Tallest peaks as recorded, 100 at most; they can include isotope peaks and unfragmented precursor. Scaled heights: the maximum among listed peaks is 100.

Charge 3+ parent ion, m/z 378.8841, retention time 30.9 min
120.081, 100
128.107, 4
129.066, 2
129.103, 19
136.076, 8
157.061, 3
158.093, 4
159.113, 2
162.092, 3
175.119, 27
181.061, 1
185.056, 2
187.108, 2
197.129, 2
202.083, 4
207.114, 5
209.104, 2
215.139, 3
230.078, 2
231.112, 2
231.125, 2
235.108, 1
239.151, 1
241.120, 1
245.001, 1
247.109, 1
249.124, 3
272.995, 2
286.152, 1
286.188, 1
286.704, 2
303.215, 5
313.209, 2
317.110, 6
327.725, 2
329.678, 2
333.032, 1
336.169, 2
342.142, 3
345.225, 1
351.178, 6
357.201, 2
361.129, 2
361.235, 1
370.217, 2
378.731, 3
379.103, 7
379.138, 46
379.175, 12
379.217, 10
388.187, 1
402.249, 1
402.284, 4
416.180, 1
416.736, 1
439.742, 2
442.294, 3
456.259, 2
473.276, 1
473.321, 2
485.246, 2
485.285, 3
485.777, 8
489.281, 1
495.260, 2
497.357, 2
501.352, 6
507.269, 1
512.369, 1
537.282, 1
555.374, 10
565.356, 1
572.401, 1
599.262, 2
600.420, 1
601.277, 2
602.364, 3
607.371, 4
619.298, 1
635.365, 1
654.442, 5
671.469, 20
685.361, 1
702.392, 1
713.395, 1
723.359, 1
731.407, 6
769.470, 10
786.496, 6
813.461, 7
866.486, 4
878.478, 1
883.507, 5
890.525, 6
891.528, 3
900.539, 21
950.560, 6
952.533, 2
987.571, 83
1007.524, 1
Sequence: FSNDVIRKR
Certainty: very high, 99%
Alternatives: none in contention
Modified residues: none; Molecular formula: C49H83N17O14; Calculated mass: 1133.6305 Da; Error: -0.1 ppm; Bonds covered: 7 of 8; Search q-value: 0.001; Source protein: IQ motif and SEC7 domain-containing protein 1 (IQSEC1, Q6DN90); Residues: 518-526; Species: Homo sapiens; Observed mass: 1133.630 Da; Order not fixed by the main ion series: I6-R7
What each peak is: 120.081 [imm(F)], 987.571 [y8+], 175.119 [y1+], 900.539 [y7+], 671.469 [y5+], 769.470 [y6-NH3+], 555.374 [y4-NH3+], 485.777 [y8-NH3++], 786.496 [y6+], 317.110 [int(SND)], 207.114 [a2+], 303.215 [y2+], 654.442 [y5-NH3+], 883.507 [y7-NH3+], 202.083 [int(SN)], 158.093 [y1-NH3+], 485.285 [y8-H2O++], 442.294 [y3-NH3+], 230.078 [int(ND)], 327.725 [y5-NH3++], 497.357 [int(VIRK)], 286.704 [y4++], 286.188 [y2-NH3+], 572.401 [y4+], 416.180 [int(SNDV)], 235.108 [b2+]

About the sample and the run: The sample was taken from Homo sapiens. Experimental condition: material: lung tumor tissue; clinical group: non-small cell lung carcinoma; extract: MHC class I immunoprecipitation (W6/32), eluted peptides. Digestion protocol: none (no protease). For these measurements the instrument was orbitrap.